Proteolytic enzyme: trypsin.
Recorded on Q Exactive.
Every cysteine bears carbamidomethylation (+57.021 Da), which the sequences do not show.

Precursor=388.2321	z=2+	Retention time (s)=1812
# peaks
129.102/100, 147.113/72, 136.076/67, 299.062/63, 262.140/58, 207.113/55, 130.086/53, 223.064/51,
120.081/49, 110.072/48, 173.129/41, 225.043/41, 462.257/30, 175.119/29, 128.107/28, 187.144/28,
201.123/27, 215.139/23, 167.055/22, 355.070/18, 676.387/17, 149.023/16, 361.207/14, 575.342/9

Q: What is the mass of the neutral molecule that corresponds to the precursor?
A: 774.450 Da. Working: subtract the proton mass 1.00728 from the m/z, then multiply by 2.

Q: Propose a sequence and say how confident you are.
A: VTITVDK, 0.95

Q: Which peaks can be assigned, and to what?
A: 147.11: y1 | 262.14: y2 | 361.21: y3 | 462.26: y4 | 575.34: y5 | 676.39: y6 | 201.12: b2 | 129.10: y1-H2O | 130.09: y1-NH3 | 173.13: a2

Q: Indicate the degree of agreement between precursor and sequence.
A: The calculated value is m/z 388.2316, and the resulting error is +1.2 ppm.

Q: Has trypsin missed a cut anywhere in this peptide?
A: No missed cleavages.